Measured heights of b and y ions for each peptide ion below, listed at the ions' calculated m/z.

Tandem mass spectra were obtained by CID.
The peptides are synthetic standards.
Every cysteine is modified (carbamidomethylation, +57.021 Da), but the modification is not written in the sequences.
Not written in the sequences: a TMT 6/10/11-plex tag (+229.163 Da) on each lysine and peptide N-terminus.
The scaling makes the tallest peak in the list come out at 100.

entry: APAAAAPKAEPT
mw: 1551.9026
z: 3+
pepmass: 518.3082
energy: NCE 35
mz: [217.118, 346.161, 387.732, 417.198, 436.258, 469.297, 471.777, 507.295, 540.334, 568.863, 604.382, 611.371, 668.903, 682.409, 717.429, 871.509]
height: [25.0, 2.0, 4.0, 3.0, 12.0, 7.0, 5.0, 1.0, 2.0, 12.0, 10.0, 7.0, 100.0, 7.0, 26.0, 6.0]
ann: ["y2", "y3", "y5++", "y4", "y6++", "b3", "y7++", "y8++", "b4", "b8++", "b9++", "b5", "b10++", "b6", "b11++", "y6"]

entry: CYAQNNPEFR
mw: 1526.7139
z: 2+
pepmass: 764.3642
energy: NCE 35
mz: [322.187, 390.201, 451.230, 452.717, 488.236, 548.283, 553.264, 624.301, 662.326, 752.360, 776.369, 866.403, 904.427, 975.464, 980.446, 1077.499, 1138.528, 1206.541, 1353.609]
height: [69.0, 35.0, 2.0, 2.0, 5.0, 34.0, 31.0, 36.0, 14.0, 17.0, 17.0, 40.0, 21.0, 42.0, 100.0, 3.0, 49.0, 75.0, 17.0]
ann: ["y2", "b1", "y3", "y7++", "y8++", "y4", "b2", "b3", "y5", "b4", "y6", "b5", "y7", "y8", "b6", "b7", "y9", "b8", "b9"]

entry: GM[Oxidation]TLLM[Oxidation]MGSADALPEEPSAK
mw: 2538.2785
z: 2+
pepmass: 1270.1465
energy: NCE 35
mz: [376.276, 447.313, 631.398, 648.359, 760.440, 761.443, 889.483, 908.478, 986.536, 1039.519, 1053.537, 1096.540, 1099.620, 1127.054, 1170.657, 1183.572, 1254.609, 1285.684, 1356.721, 1369.636, 1440.673, 1443.753, 1500.774, 1553.757, 1631.815, 1778.850, 1779.853, 1908.895]
height: [2.0, 2.0, 36.0, 2.0, 9.0, 5.0, 3.0, 1.0, 100.0, 4.0, 2.0, 1.0, 12.0, 1.0, 36.0, 2.0, 3.0, 5.0, 3.0, 13.0, 8.0, 3.0, 6.0, 32.0, 2.0, 1.0, 4.0, 7.0]
ann: ["y1", "y2", "y4", "b4", "y5", "b5", "y6", "b6", "y7", "b7", "y18++", "b8", "y8", "y19++", "y9", "b9", "b10", "y10", "y11", "b11", "b12", "y12", "y13", "b13", "y14", "y15", "b15", "b16"]

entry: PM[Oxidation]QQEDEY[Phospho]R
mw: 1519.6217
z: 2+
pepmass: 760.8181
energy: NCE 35
mz: [327.223, 418.149, 474.258, 547.191, 602.317, 662.218, 730.376, 791.261, 859.418, 919.319, 974.445, 1047.378, 1103.488, 1194.413, 1346.517]
height: [3.0, 100.0, 9.0, 100.0, 12.0, 39.0, 50.0, 2.0, 33.0, 2.0, 96.0, 1.0, 68.0, 2.0, 12.0]
ann: ["b1", "y2", "b2", "y3", "b3", "y4", "b4", "y5", "b5", "y6", "b6", "y7", "b7", "y8", "b8"]

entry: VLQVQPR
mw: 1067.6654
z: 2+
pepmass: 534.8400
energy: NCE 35
mz: [175.119, 272.172, 314.182, 329.239, 370.724, 400.230, 442.323, 499.299, 570.381, 627.357, 669.450, 740.441, 797.508, 894.561]
height: [11.0, 19.0, 5.0, 41.0, 2.0, 22.0, 27.0, 18.0, 46.0, 27.0, 40.0, 100.0, 99.0, 16.0]
ann: ["y1", "y2", "y5++", "b1", "y6++", "y3", "b2", "y4", "b3", "y5", "b4", "y6", "b5", "b6"]

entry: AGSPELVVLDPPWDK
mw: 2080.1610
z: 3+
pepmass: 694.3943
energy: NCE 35
mz: [301.207, 376.276, 387.721, 436.247, 493.761, 542.314, 550.303, 599.837, 649.371, 671.356, 677.382, 705.913, 770.435, 774.435, 784.440, 862.477, 871.488, 883.509, 890.988, 982.577, 986.514, 1095.661, 1099.599, 1210.688]
height: [1.0, 15.0, 3.0, 100.0, 8.0, 1.0, 6.0, 5.0, 3.0, 5.0, 7.0, 1.0, 1.0, 7.0, 5.0, 2.0, 31.0, 16.0, 3.0, 3.0, 14.0, 3.0, 4.0, 29.0]
ann: ["b1", "y1", "y4++", "y5++", "y6++", "b4", "y7++", "y8++", "y9++", "b5", "y3", "y10++", "y11++", "y4", "b6", "y13++", "y5", "b7", "y14++", "b8", "y6", "b9", "y7", "b10"]

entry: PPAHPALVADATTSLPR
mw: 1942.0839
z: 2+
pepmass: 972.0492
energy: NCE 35
mz: [472.288, 495.313, 506.811, 542.329, 573.336, 599.843, 607.841, 632.372, 635.361, 656.367, 674.383, 685.885, 729.424, 745.420, 760.415, 800.462, 808.941, 836.467, 860.447, 884.993, 913.546, 931.484, 1012.614, 1030.553, 1083.651, 1143.637, 1198.678, 1214.674, 1269.715, 1311.727, 1448.786, 1519.823, 1616.875, 1671.927, 1768.979]
height: [2.0, 14.0, 3.0, 2.0, 2.0, 10.0, 13.0, 45.0, 7.0, 1.0, 2.0, 2.0, 2.0, 72.0, 1.0, 7.0, 9.0, 2.0, 4.0, 4.0, 8.0, 17.0, 8.0, 9.0, 4.0, 8.0, 45.0, 6.0, 2.0, 100.0, 15.0, 3.0, 15.0, 2.0, 4.0]
ann: ["y4", "b3", "b8++", "b9++", "y5", "b10++", "y12++", "b4", "b11++", "y13++", "y6", "b12++", "b5", "y7", "y15++", "b6", "y16++", "b15++", "y8", "b16++", "b7", "y9", "b8", "y10", "b9", "y11", "b10", "y12", "b11", "y13", "y14", "y15", "y16", "b15", "b16"]

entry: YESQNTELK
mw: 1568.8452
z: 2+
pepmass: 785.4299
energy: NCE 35
mz: [360.229, 376.276, 393.234, 489.360, 522.276, 524.795, 589.317, 609.308, 618.402, 719.450, 737.367, 833.493, 851.410, 952.457, 961.552, 1048.584, 1081.500, 1177.626, 1194.584]
height: [9.0, 73.0, 41.0, 94.0, 91.0, 3.0, 1.0, 26.0, 25.0, 46.0, 45.0, 41.0, 32.0, 20.0, 20.0, 100.0, 70.0, 50.0, 50.0]
ann: ["y4++", "y1", "b1", "y2", "b2", "y7++", "y8++", "b3", "y3", "y4", "b4", "y5", "b5", "b6", "y6", "y7", "b7", "y8", "b8"]

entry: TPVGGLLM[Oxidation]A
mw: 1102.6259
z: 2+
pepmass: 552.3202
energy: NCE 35
mz: [237.090, 331.218, 350.174, 463.258, 520.280, 527.339, 577.301, 584.361, 641.382, 754.466, 773.423, 867.550]
height: [43.7, 14.6, 22.9, 6.2, 31.3, 31.3, 22.9, 6.2, 8.3, 43.7, 12.5, 100.0]
ann: ["y2", "b1", "y3", "y4", "y5", "b3", "y6", "b4", "b5", "b6", "y8", "b7"]

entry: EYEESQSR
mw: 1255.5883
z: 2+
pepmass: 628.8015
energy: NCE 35
mz: [239.124, 262.151, 303.646, 359.213, 390.210, 449.699, 477.242, 522.276, 606.284, 651.319, 735.327, 780.361, 867.393, 898.390, 995.452, 1082.484]
height: [4.0, 3.0, 3.0, 19.0, 4.0, 5.0, 64.0, 16.0, 100.0, 40.0, 12.0, 54.0, 16.0, 31.0, 17.0, 20.0]
ann: ["y4++", "y2", "y5++", "b1", "y3", "y7++", "y4", "b2", "y5", "b3", "y6", "b4", "b5", "y7", "b6", "b7"]

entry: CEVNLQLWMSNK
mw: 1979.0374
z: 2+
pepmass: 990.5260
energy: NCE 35
mz: [376.276, 390.201, 490.319, 519.243, 577.351, 618.312, 681.874, 708.391, 731.408, 732.355, 795.929, 845.439, 894.471, 973.497, 1007.555, 1086.582, 1135.613, 1248.697, 1272.661, 1362.740, 1403.701, 1461.809, 1490.733, 1604.776]
height: [34.3, 8.6, 11.4, 17.1, 20.0, 20.0, 2.9, 22.9, 2.9, 25.7, 2.9, 31.4, 31.4, 100.0, 11.4, 11.4, 20.0, 8.6, 11.4, 14.3, 2.9, 5.7, 2.9, 8.6]
ann: ["y1", "b1", "y2", "b2", "y3", "b3", "y9++", "y4", "y10++", "b4", "y11++", "b5", "y5", "b6", "y6", "b7", "y7", "y8", "b8", "y9", "b9", "y10", "b10", "b11"]

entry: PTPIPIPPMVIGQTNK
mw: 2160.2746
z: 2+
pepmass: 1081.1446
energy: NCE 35
mz: [376.276, 428.271, 490.319, 525.323, 591.366, 638.407, 657.376, 719.425, 735.460, 762.445, 776.446, 848.544, 867.513, 889.530, 918.037, 945.597, 988.599, 1042.650, 1119.639, 1173.690, 1216.692, 1272.759, 1313.745, 1385.843, 1426.829, 1442.864, 1523.882, 1570.923, 1636.966, 1671.970, 1734.019, 1786.013, 1835.066]
height: [4.0, 14.0, 3.0, 2.0, 5.0, 40.0, 7.0, 3.0, 5.0, 1.0, 16.0, 45.0, 2.0, 10.0, 3.0, 5.0, 5.0, 1.0, 3.0, 2.0, 6.0, 3.0, 100.0, 5.0, 2.0, 2.0, 52.0, 2.0, 1.0, 1.0, 15.0, 2.0, 1.0]
ann: ["y1", "b2", "y2", "b3", "y3", "b4", "y10++", "y4", "b5", "y12++", "y5", "b6", "y14++", "y6", "y15++", "b7", "y7", "b8", "y8", "b9", "y9", "b10", "y10", "b11", "y11", "b12", "y12", "b13", "y13", "b14", "y14", "b15", "y15"]

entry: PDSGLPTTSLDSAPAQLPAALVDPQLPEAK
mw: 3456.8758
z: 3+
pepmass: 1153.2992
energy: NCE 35
mz: [376.276, 442.250, 447.313, 506.305, 529.282, 563.819, 576.355, 586.303, 613.353, 669.895, 673.408, 699.387, 705.414, 740.932, 786.492, 789.459, 796.440, 846.001, 897.488, 910.030, 914.551, 945.549, 994.075, 998.536, 1011.604, 1029.594, 1073.109, 1085.568, 1126.631, 1130.623, 1187.165, 1198.652, 1225.699, 1230.681, 1281.205, 1313.679, 1331.729, 1338.783, 1380.255, 1400.711, 1409.820, 1436.797, 1465.308, 1471.748, 1480.857, 1508.824, 1566.337, 1568.801, 1577.910, 1639.838, 1690.994, 1767.896, 1819.053, 1880.980, 1987.143]
height: [13.0, 2.6, 6.5, 15.6, 2.6, 2.6, 2.6, 7.8, 2.6, 7.8, 63.6, 31.2, 5.2, 5.2, 11.7, 33.8, 2.6, 16.9, 13.0, 9.1, 7.8, 3.9, 33.8, 15.6, 87.0, 13.0, 11.7, 15.6, 100.0, 3.9, 11.7, 16.9, 33.8, 6.5, 7.8, 16.9, 6.5, 23.4, 11.7, 9.1, 5.2, 6.5, 2.6, 64.9, 2.6, 3.9, 1.3, 2.6, 32.5, 5.2, 3.9, 5.2, 1.3, 19.5, 1.3]
ann: ["y1", "b2", "y2", "y7++", "b3", "y8++", "y3", "b4", "y9++", "y10++", "y4", "b5", "y11++", "y12++", "y5", "y13++", "b6", "y14++", "b7", "y15++", "y6", "y16++", "y17++", "b8", "y7", "y18++", "y19++", "b9", "y8", "y20++", "y21++", "b10", "y9", "y22++", "y23++", "b11", "y24++", "y10", "y25++", "b12", "y11", "y26++", "y27++", "b13", "y12", "y28++", "y29++", "b14", "y13", "b15", "y14", "b16", "y15", "b17", "y17"]

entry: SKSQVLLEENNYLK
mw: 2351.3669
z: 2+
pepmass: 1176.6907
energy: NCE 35
mz: [376.276, 489.360, 607.897, 652.423, 672.419, 674.460, 732.419, 736.940, 761.492, 766.466, 793.961, 796.448, 850.983, 880.509, 889.551, 932.514, 988.619, 989.057, 1009.552, 1018.593, 1101.703, 1138.594, 1214.787, 1251.678, 1343.830, 1364.762, 1463.831, 1472.872, 1586.915, 1591.889, 1678.921, 1700.958, 1864.022, 1977.106]
height: [40.0, 25.0, 6.0, 27.0, 5.0, 37.0, 6.0, 7.0, 11.0, 30.0, 9.0, 2.0, 24.0, 50.0, 63.0, 48.0, 100.0, 42.0, 83.0, 24.0, 81.0, 74.0, 69.0, 61.0, 88.0, 94.0, 32.0, 73.0, 36.0, 16.0, 39.0, 34.0, 47.0, 71.0]
ann: ["y1", "y2", "b7++", "y3", "b8++", "b2", "y10++", "b9++", "b3", "y4", "b10++", "y11++", "b11++", "y5", "b4", "b12++", "b5", "b13++", "y6", "y13++", "b6", "y7", "b7", "y8", "b8", "y9", "y10", "b9", "b10", "y11", "y12", "b11", "b12", "b13"]